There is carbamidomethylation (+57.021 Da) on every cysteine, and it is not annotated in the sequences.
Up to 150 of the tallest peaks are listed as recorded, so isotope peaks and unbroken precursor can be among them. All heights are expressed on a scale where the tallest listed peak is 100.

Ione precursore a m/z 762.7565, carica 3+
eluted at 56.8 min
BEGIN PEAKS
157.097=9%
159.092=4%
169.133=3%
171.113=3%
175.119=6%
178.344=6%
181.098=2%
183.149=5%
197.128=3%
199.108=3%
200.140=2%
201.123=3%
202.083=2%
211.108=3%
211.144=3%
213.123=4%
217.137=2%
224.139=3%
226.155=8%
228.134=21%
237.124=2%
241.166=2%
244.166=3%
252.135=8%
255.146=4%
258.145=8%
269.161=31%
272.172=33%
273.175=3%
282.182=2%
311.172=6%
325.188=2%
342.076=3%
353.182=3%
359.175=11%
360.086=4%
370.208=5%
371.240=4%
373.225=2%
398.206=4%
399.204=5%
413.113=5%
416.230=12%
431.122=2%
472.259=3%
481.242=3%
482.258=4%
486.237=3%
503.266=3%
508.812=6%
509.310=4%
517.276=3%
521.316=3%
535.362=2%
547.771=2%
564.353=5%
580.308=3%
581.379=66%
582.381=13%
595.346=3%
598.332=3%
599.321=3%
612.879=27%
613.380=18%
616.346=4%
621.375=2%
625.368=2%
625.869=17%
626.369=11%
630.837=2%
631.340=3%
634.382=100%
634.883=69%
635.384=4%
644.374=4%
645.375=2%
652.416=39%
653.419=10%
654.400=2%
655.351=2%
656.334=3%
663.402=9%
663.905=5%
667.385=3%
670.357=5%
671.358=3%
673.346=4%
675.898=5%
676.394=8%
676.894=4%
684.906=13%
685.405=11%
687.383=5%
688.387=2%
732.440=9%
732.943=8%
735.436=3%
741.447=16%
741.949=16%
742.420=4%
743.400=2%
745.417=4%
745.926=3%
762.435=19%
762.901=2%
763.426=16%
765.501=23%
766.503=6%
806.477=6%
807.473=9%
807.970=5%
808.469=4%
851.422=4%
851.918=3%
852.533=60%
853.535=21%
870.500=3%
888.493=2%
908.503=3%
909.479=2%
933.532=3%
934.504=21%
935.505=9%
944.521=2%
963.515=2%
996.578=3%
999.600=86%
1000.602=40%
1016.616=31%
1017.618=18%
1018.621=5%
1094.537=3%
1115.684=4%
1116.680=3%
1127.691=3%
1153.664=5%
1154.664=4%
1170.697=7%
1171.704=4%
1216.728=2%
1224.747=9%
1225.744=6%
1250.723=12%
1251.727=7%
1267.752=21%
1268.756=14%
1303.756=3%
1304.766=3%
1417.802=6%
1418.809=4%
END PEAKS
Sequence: INMISNPVNSTVPIAAEIFKK
How sure: 0.99
PTMs: none
Molecular formula: C103H172N26O30S
Theoretical neutral mass: 2285.2453 Da
Precursor error: +1.0 ppm
Explained intensity: 13%
Bond coverage: 12 of 20
Observed mass: 2285.248 Da
Specificity: one end was not made by the enzyme
Order not fixed by the main ion series: I1-N2, S5-N6, P7-V8, P13-I14, A16-E17, I18-K21
Fragment annotation: 200.140 is a2; 211.108 is b2-NH3; 228.134 is b2; 282.182 is internal PIA; 311.172 is internal NPV; 359.175 is b3; 398.206 is internal SNPV; 472.259 is b4; 482.258 is internal PIAAE; 508.812 is y9^2; 509.310 is y9^2 isotope; 535.362 is y4; 595.346 is internal PIAAEI; 735.436 is y6; 806.477 is y7; 807.473 is y15^2; 807.970 is y15^2 isotope; 808.469 is y15^2 2nd isotope; 1016.616 is y9; 1017.618 is y9 isotope; 1018.621 is y9 2nd isotope; 1115.684 is y10; 1116.680 is y10 isotope; 1216.728 is y11; 1303.756 is y12; 1304.766 is y12 isotope; 1417.802 is y13; 1418.809 is y13 isotope

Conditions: Taxonomy: Arabidopsis thaliana. Proteins were digested with trypsin. Instrument and fragmentation method: Orbitrap Fusion Lumos, HCD.